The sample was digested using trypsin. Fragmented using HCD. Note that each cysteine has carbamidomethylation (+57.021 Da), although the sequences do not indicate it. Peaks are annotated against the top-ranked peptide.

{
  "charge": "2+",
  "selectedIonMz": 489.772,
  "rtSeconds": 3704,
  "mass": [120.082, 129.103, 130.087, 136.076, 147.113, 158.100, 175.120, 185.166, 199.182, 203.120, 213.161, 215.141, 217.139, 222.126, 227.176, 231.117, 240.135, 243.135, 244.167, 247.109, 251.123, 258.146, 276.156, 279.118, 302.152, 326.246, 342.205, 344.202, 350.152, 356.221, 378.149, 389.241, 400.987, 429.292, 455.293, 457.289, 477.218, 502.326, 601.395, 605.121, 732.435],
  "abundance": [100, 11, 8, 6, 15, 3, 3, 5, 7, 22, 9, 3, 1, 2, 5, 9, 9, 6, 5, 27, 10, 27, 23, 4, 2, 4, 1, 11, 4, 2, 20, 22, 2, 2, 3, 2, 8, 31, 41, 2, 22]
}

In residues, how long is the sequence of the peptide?
8 amino acid residues.

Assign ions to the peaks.
147.113: y1; 276.156: y2; 389.241: y3; 502.326: y4; 601.395: y5; 732.435: y6; 247.109: b2; 378.149: b3; 477.218: b4; 129.103: y1-H2O; 130.087: y1-NH3; 258.146: y2-H2O; 350.152: a3; 185.166: internal VL-CO; 199.182: internal LI-CO; 203.120: internal MV-CO; 213.161: internal VL; 215.141: internal IE-CO; 227.176: internal LI; 231.117: internal MV; 243.135: internal IE; 251.123: internal FM-CO; 279.118: internal FM; 326.246: internal VLI; 344.202: internal MVL; 356.221: internal LIE; 457.289: internal MVLI; 120.082: imm(F)

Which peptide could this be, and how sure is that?
[Acetyl]-GFMVLIEK
Match probability: 0.99

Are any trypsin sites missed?
Zero missed sites.

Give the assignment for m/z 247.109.
At m/z 247.109 the ion is b2, which denotes the first 2 residues (GF), charge 1+.

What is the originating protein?
Phosphatidylinositol-3,5-bisphosphate 3-phosphatase MTMR6 (MTMR6, Q9Y217), residues 363 to 370 (not unique: other genes encoding it, 1).

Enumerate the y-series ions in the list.
y1, y2, y3, y4, y5 and y6.